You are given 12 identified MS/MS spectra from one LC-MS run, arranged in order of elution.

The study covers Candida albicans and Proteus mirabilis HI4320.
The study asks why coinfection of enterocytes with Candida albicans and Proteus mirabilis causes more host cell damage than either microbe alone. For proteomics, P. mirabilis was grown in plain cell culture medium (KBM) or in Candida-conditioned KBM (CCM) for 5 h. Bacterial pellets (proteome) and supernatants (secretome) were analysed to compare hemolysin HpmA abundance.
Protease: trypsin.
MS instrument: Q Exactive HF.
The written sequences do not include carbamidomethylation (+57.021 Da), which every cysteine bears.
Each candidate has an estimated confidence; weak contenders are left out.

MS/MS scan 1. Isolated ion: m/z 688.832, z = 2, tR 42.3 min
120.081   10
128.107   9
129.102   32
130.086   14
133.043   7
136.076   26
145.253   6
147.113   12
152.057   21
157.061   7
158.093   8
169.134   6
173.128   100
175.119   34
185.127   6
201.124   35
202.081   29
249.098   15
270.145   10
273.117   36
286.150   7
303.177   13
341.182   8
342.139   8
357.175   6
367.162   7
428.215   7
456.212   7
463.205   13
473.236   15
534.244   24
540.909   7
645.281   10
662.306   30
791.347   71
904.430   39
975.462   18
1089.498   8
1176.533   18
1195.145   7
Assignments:
133.043 → C(cam) immonium
158.093 → y1-NH3
173.128 → a2
175.119 → y1
185.127 → internal AI
201.124 → b2
202.081 → internal SN
270.145 → b3-H2O
273.117 → internal SNA
286.150 → y2-NH3
303.177 → y2
428.215 → internal NAIE
456.212 → b5-NH3
463.205 → y3
473.236 → b5
534.244 → y4
645.281 → y5-NH3
662.306 → y5
791.347 → y6
904.430 → y7
975.462 → y8
1089.498 → y9
1176.533 → y10
First choice: SLSNAIEQACQR (firm, 99%)
Source protein: Exported protein (PMI0754, B4EVA7)

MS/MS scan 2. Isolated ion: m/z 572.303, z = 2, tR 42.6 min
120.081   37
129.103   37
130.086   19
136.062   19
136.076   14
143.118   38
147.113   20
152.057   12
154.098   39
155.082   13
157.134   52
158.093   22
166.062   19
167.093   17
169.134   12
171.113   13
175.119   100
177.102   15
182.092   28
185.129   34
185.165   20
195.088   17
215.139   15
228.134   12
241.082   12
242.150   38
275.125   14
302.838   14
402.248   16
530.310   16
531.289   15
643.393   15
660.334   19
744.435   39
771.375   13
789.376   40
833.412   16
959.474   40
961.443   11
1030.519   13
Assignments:
143.118 → internal GI-CO
157.134 → a2
158.093 → y1-NH3
171.113 → internal GI
175.119 → y1
185.129 → b2
228.134 → internal VQ
242.150 → b3
402.248 → y3
531.289 → y4
660.334 → y5
789.376 → y6
959.474 → y8
1030.519 → y9
First choice: LAGIEEEVQR (firm, 99%)
Source protein: RNA polymerase sigma factor RpoD (rpoD, B4EW60)

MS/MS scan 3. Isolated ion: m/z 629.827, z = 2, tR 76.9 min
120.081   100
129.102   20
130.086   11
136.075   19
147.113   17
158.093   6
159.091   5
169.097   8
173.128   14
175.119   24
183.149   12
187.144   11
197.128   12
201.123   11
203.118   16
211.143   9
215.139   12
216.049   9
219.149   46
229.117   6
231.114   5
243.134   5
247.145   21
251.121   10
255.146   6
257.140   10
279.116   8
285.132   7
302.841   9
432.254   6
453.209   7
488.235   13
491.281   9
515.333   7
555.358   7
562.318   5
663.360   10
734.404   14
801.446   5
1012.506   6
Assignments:
120.081 → F immonium
129.102 → y1-H2O
130.086 → y1-NH3
147.113 → y1
173.128 → internal TV-CO
201.123 → internal TV
219.149 → a2
247.145 → b2
251.121 → internal FM-CO
279.116 → internal FM
491.281 → y5
562.318 → y6
663.360 → y7
734.404 → y8
1012.506 → y10
First choice: FVFMATASGTVK (firm, 99%)
Source protein: DNA gyrase subunit A (gyrA, B4EZ29)

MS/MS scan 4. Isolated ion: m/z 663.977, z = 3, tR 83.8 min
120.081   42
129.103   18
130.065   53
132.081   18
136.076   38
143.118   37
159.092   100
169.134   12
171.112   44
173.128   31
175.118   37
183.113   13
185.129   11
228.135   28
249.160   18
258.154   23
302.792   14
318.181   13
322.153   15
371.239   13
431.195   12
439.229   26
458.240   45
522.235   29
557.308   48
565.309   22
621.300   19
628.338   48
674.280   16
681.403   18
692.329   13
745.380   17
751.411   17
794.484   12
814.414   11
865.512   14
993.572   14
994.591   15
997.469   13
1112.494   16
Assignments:
120.081 → F immonium
159.092 → W immonium
173.128 → a2
175.118 → y1
183.113 → b2-H2O
258.154 → y2-CH4SO
322.153 → y2
431.195 → y7-NH3(2+)
439.229 → b4
522.235 → y4
621.300 → y5
628.338 → y6-CH4SO
692.329 → y6
814.414 → y7-CH4SO
997.469 → b9
1112.494 → b10
First choice: SLTHPFADQDWAVAEM[Oxidation]R (firm, 99%)
Source protein: Exoribonuclease 2 (rnb, B4EW02)

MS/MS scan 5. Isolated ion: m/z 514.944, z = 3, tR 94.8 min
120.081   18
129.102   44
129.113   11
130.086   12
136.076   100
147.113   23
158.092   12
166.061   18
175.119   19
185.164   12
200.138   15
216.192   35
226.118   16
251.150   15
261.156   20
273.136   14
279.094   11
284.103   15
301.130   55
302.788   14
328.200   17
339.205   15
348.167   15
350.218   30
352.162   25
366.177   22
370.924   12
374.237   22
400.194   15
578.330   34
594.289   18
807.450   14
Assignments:
129.102 → y1-H2O
130.086 → y1-NH3
136.076 → Y immonium
147.113 → y1
185.164 → a2
261.156 → y2
350.218 → b3
366.177 → internal HID
374.237 → y3
578.330 → b5
First choice: VIHIDIDYAELNK (good, 90%)
Source protein: Acetolactate synthase (ilvG, B4F1U0)

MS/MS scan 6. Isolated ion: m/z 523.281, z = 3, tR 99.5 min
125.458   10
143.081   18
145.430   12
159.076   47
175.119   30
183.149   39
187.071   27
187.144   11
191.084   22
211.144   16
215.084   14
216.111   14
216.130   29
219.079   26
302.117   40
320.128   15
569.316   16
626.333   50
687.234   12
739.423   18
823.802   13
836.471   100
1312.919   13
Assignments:
159.076 → a2
175.119 → y1
183.149 → internal IP-CO
187.071 → b2
191.084 → internal SM-CO
211.144 → internal IP
219.079 → internal SM
302.117 → internal SMT-H2O
320.128 → internal SMT
569.316 → y5
626.333 → y6
739.423 → y7
836.471 → y8
First choice: DALSMTIPLGTGVHR (good, 90%)
Source protein: Meso-diaminopimelate D-dehydrogenase (PMI0150, B4EU88)

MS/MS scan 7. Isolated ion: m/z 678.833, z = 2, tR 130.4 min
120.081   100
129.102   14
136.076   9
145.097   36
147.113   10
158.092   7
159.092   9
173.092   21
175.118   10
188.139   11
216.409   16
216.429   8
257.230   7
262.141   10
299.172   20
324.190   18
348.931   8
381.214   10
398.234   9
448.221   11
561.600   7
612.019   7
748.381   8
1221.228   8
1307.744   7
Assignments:
120.081 → F immonium
129.102 → y1-H2O
145.097 → a2
147.113 → y1
159.092 → W immonium
173.092 → b2
262.141 → y2
448.221 → y3
First choice: TAFNTLNFWDK (good, 90%)
Source protein: Histidinol dehydrogenase (hisD, B4ET03)

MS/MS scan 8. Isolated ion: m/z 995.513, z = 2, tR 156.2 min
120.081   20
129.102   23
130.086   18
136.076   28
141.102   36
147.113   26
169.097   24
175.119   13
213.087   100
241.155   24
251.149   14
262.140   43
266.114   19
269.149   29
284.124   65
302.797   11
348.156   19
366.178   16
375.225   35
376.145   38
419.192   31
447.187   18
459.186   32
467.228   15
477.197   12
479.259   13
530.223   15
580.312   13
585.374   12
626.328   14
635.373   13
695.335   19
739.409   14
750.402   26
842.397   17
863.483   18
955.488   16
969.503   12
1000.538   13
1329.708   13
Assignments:
120.081 → F immonium
129.102 → y1-H2O
130.086 → y1-NH3
136.076 → Y immonium
141.102 → a2
147.113 → y1
169.097 → b2
213.087 → internal PD
251.149 → internal LH
262.140 → y2
266.114 → b3-H2O
284.124 → b3
366.178 → internal DLH
375.225 → y3
419.192 → a4
447.187 → b4
477.197 → internal PDYT
479.259 → internal DLHL
530.223 → b5-H2O
635.373 → y5
750.402 → y6
863.483 → y7
1000.538 → y8
1329.708 → y11
First choice: APDYTITDLHLDFILDK (firm, 99%)
Source protein: Aminopeptidase N (pepN, B4EVC1)

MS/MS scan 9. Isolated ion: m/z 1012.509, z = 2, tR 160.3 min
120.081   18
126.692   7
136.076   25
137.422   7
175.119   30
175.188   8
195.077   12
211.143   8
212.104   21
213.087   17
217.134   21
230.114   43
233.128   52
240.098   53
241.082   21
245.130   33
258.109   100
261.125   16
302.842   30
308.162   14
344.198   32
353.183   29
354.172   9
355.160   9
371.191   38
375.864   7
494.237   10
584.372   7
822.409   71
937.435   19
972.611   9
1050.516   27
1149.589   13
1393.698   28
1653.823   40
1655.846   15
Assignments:
120.081 → F immonium
136.076 → Y immonium
175.119 → y1
211.143 → internal IP
217.134 → internal PF-CO
230.114 → a2
233.128 → internal PY-CO
240.098 → b2-H2O
241.082 → b2-NH3
245.130 → internal PF
258.109 → b2
261.125 → internal PY
344.198 → internal PFV
353.183 → b3-H2O
371.191 → b3
494.237 → y4
822.409 → y8
937.435 → y9
1050.516 → y10
1149.589 → y11
1393.698 → y13
1653.823 → y15
First choice: QEIPYPFVIDGTGIGFDR (firm, 99%)
Source protein: AMP nucleosidase (amn, B4ETV0)

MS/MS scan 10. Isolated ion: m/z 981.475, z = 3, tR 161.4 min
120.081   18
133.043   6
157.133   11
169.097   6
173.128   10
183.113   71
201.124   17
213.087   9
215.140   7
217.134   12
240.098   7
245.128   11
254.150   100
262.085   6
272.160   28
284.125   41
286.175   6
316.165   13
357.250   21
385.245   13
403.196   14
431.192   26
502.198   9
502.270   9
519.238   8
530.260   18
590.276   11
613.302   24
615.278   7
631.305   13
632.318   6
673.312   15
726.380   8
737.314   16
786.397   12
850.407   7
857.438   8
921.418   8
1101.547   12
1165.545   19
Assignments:
120.081 → F immonium
133.043 → C(cam) immonium
169.097 → internal PA
173.128 → a2
183.113 → b2-H2O
201.124 → b2
215.140 → internal TI
217.134 → internal PF-CO
245.128 → internal PF
254.150 → b3-H2O
262.085 → internal TC
272.160 → b3
284.125 → internal PAD
286.175 → internal TAI
316.165 → internal PFA
357.250 → a4
385.245 → b4
431.192 → internal PADF
519.238 → y4
530.260 → internal PADFV
590.276 → y5
631.305 → internal PADFVT
673.312 → y6-CH4SO
737.314 → y6
786.397 → y7-CH4SO
850.407 → y7
857.438 → y8-CH4SO
921.418 → y8
1165.545 → y10
First choice: VTAIPADFVTIASTETCPFAIM[Oxidation]ANEEK (good, 90%)
Source protein: GMP synthase [glutamine-hydrolyzing] (guaA, B4EY59)

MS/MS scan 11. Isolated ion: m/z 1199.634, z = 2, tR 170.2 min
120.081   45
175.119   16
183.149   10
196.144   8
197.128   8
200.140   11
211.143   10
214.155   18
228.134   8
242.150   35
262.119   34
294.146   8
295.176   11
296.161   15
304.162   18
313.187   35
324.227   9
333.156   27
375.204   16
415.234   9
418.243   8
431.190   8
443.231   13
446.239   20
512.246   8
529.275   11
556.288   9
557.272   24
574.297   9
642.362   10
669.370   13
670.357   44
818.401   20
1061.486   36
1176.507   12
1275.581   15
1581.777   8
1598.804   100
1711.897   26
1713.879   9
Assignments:
120.081 → F immonium
175.119 → y1
183.149 → internal LP-CO
200.140 → internal NI-CO
211.143 → internal LP
214.155 → a2
228.134 → internal NI
242.150 → b2
262.119 → internal FN
295.176 → b3-H2O
296.161 → b3-NH3
304.162 → y2
313.187 → b3
324.227 → internal ILP
333.156 → internal AFN
375.204 → internal FNI
443.231 → b4-NH3
446.239 → internal LAFN
556.288 → b5-H2O
557.272 → b5-NH3
574.297 → b5
669.370 → b6-H2O
670.357 → b6-NH3
818.401 → y7
1061.486 → y9
1176.507 → y10
1275.581 → y11
1581.777 → y14-NH3
1598.804 → y14
1711.897 → y15
First choice: QLAFNILPLLVDNEGSIQEER (firm, 99%)
Source protein: Aspartate-semialdehyde dehydrogenase (usg, B4EZF8)

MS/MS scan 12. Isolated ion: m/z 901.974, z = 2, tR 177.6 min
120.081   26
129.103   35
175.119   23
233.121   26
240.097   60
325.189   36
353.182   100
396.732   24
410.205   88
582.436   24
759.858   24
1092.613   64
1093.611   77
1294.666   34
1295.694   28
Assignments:
120.081 → F immonium
175.119 → y1
240.097 → b2
325.189 → a3
353.182 → b3
410.205 → b4
1092.613 → y10
1093.611 → y10+i
1294.666 → y12
First choice: [Gln->pyro-Glu]-QQLGVSDPTFLLAFAGR (good, 90%)
Source protein: Glycosyl transferase (PMI3161, B4F0X3)